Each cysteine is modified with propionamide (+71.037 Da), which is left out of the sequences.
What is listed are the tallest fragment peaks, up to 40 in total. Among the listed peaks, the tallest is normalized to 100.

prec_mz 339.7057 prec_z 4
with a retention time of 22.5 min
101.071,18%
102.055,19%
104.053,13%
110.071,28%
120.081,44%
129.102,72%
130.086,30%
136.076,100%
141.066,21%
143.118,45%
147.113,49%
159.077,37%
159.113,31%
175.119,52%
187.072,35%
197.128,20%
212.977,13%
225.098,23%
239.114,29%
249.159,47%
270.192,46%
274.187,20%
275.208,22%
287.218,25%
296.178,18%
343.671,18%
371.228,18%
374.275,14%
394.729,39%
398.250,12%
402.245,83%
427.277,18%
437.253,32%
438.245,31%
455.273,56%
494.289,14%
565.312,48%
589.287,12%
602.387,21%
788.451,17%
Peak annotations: {"y1 +K": 147.11, "y2 +K": 275.21, "y3 +V": 374.28, "y5 +EV": 602.39, "y7 +GE": 788.45, "y7++": 394.73, "b2 +RL": 270.19, "b3 +Q": 398.25, "b4 +G": 455.27, "y1-H2O": 129.10, "y1-NH3": 130.09, "b4-NH3": 438.25, "a4": 427.28, "imm. Q": 101.07, "imm. E": 102.06}
Suggested sequence: RLQGIGEEVVKK [almost certain, 99%]
Theoretical neutral mass: 1354.7932 Da
Intensity explained: 36%
Backbone bonds with an ion: 8 of 11
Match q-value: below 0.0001
Observed mass: 1354.794 Da

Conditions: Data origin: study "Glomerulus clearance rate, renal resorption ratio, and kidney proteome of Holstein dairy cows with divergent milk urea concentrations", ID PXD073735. The material is from Bos taurus. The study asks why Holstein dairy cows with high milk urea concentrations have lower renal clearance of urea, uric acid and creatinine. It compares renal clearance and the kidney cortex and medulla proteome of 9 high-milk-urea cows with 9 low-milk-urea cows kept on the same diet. Experimental condition: strain: German Holstein; material: kidney cortex and medulla; medium: total mixed ration, 15% crude protein. The peptides result from digestion with trypsin. Tandem mass spectra were obtained on Q Exactive HF.